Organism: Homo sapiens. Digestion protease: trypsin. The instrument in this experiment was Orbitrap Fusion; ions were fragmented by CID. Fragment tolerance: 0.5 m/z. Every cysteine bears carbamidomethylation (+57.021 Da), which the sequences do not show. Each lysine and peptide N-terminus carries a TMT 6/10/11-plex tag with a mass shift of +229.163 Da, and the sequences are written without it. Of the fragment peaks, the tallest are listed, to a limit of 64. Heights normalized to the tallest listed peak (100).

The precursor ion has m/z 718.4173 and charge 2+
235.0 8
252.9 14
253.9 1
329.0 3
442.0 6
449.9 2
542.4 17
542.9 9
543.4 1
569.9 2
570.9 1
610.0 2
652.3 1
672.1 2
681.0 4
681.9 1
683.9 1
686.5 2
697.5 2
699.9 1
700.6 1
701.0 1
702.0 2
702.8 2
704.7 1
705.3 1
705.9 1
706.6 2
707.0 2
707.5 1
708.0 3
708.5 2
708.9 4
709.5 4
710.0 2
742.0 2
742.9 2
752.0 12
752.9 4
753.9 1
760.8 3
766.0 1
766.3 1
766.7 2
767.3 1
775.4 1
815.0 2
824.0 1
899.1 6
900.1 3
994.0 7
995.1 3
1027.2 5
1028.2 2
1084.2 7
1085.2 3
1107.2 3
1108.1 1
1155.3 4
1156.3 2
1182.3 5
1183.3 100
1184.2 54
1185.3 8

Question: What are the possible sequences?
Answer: {"VIPAAAFQGVPH": "very high, 98%"}

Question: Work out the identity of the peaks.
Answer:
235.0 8 y2-18
252.9 14 y2
253.9 1 ?
329.0 3 b1
442.0 6 b2
449.9 2 ?
542.4 17 ?
542.9 9 ?
543.4 1 ?
569.9 2 ?
570.9 1 ?
610.0 2 ?
652.3 1 ?
672.1 2 ?
681.0 4 b5
681.9 1 b5 13C
683.9 1 ?
686.5 2 ?
697.5 2 ?
699.9 1 ?
700.6 1 ?
701.0 1 ?
702.0 2 ?
702.8 2 ?
704.7 1 ?
705.3 1 ?
705.9 1 ?
706.6 2 ?
707.0 2 ?
707.5 1 ?
708.0 3 ?
708.5 2 ?
708.9 4 ?
709.5 4 ?
710.0 2 ?
742.0 2 ?
742.9 2 ?
752.0 12 b6
752.9 4 b6 13C
753.9 1 ?
760.8 3 ?
766.0 1 ?
766.3 1 ?
766.7 2 ?
767.3 1 ?
775.4 1 ?
815.0 2 ?
824.0 1 ?
899.1 6 b7
900.1 3 b7 13C
994.0 7 y10
995.1 3 y10 13C
1027.2 5 b8
1028.2 2 b8 13C
1084.2 7 b9
1085.2 3 b9 13C
1107.2 3 y11
1108.1 1 y11 13C
1155.3 4 a10
1156.3 2 ?
1182.3 5 ?
1183.3 100 b10
1184.2 54 b10 13C
1185.3 8 ?

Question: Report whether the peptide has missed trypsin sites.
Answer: Missed cleavages: none.